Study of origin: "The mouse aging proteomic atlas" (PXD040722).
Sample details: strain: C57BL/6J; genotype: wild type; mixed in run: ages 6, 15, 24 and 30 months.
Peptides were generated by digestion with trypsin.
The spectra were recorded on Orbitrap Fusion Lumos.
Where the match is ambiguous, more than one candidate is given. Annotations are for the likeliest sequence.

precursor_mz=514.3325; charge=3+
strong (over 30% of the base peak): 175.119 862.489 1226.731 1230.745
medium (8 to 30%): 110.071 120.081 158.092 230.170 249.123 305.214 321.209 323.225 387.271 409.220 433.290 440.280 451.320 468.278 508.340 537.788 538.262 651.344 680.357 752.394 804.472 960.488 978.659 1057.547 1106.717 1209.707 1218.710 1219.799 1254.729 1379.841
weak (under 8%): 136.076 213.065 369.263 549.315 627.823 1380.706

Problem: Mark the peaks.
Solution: 175.119: y1 | 804.472: y6 | 369.263: b1++ | 433.290: b2++ | 978.659: b3 | 1106.717: b4 | 1219.799: b5 | 158.092: y1-NH3 | 120.081: immonium F | 305.214: cleaved tag

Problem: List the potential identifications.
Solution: [+304.2071]-K[+304.2071]QLQLFR
Match confidence: very high

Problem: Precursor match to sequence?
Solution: The calculated m/z equals 514.3322; accordingly, the error equals +0.7 ppm.

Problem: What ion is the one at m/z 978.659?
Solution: The peak at m/z 978.659 comes from b3, that is, the first 3 residues (KQL), charge 1+.